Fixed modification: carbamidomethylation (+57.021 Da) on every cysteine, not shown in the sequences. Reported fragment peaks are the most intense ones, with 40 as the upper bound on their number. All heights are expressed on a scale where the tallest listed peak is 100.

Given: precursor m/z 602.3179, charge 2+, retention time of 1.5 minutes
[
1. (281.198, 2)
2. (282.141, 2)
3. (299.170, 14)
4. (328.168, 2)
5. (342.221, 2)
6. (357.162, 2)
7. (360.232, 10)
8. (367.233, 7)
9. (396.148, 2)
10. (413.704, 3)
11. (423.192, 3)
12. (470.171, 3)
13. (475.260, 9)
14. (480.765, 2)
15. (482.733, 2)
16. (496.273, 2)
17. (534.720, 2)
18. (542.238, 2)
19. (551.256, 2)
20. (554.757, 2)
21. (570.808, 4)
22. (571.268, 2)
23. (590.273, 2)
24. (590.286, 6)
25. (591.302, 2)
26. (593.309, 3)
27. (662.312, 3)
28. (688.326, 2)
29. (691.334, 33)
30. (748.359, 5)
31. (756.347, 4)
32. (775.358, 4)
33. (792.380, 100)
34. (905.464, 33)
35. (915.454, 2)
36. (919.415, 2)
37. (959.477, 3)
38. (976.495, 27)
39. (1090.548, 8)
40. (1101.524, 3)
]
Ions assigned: 282.141: b3-NH3; 299.170: b3; 342.221: y3-H2O; 360.232: y3; 475.260: y4; 496.273: b5-NH3; 590.286: y5; 593.309: prec-H2O^2; 691.334: y6; 775.358: y7-NH3; 792.380: y7; 905.464: y8; 959.477: y9-NH3; 976.495: y9; 1090.548: y10
Top hit: LNAITTDDKGR
Estimated probability: 99%
Formula: C49H86N16O19
Calculated monoisotopic mass: 1202.6255 Da
Precursor mass error: -3.5 ppm
Cleavages seen: 8 of 10
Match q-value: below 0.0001
Protein match: Hemopexin (hpxb, A0A6P6JKY0)
Position in protein: 264-274
Observed mass: 1202.621 Da
Residues whose order the peaks leave open: K9-R11

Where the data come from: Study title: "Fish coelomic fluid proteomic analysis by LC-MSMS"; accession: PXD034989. Peptides were produced with trypsin as the protease. Spectra were acquired on timsTOF Pro.